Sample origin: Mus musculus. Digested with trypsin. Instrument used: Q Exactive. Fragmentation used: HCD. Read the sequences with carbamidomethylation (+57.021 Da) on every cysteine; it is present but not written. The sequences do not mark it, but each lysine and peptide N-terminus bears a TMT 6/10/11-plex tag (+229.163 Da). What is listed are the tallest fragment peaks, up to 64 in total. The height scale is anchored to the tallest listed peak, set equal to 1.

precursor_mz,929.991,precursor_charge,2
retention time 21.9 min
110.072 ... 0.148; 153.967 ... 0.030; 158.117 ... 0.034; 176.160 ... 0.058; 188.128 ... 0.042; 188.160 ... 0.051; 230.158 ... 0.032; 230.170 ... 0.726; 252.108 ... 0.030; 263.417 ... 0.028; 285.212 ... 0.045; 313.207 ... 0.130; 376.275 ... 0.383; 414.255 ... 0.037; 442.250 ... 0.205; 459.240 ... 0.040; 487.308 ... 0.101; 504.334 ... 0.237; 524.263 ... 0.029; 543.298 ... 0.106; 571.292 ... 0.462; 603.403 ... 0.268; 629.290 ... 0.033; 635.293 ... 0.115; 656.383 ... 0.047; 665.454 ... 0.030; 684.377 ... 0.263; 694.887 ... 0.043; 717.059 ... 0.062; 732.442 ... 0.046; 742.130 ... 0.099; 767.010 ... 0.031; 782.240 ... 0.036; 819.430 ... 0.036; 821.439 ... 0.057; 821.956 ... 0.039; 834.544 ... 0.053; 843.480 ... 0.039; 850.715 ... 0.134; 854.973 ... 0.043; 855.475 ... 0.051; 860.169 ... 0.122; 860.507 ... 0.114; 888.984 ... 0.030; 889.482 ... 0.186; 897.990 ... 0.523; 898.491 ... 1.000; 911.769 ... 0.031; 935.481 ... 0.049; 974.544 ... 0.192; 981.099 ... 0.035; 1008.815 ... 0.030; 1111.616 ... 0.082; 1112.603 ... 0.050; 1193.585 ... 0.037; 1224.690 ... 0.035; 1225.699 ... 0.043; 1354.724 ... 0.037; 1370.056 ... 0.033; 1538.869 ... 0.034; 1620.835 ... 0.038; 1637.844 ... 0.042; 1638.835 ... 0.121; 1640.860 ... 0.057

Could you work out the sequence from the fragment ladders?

The precursor has m/z 929.991 and charge 2+, which gives a neutral mass of 1857.967 Da.

y series, read from the C-terminus, starting from water plus a proton (19.018):
y1 376.275: +357.257 = K(+229.16)
y2 504.334: +128.059 = Q
y3 603.403: +99.069 = V
y4 732.442: +129.039 = E
y5 860.507: +128.065 = Q
y6 974.544: +114.037 = N
y7 1111.616: +137.072 = H
y8 1224.690: +113.074 = L/I
Step from the last y ion to MH+: 634.28 = a gap, left open

So far the sequence reads [gap 634.28]LHNQEVQK, with masses in place of the unread parts. Read L as L or I.

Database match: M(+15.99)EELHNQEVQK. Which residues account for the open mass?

(+229.16)-M(+15.99)EE weighs 634.284, for the gap of 634.28.
The peptide's calculated mass is 1857.966 Da.

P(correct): 99%
Fragment annotation: precursor-CH4SO++ iso1 at 898.491; cleaved tag at 230.170; precursor-CH4SO++ at 897.990; b3-CH4SO at 571.292; y1 at 376.275; y3 at 603.403; b4-CH4SO at 684.377; y2 at 504.334; b2-CH4SO at 442.250; y6 at 974.544; imm(H) at 110.072; b3 at 635.293; y5 at 860.507; y2-NH3 at 487.308; y7 at 1111.616; b5-CH4SO at 821.439; b6-CH4SO at 935.481; y4 at 732.442; y8 iso1 at 1225.699; y5-NH3 at 843.480; y8 at 1224.690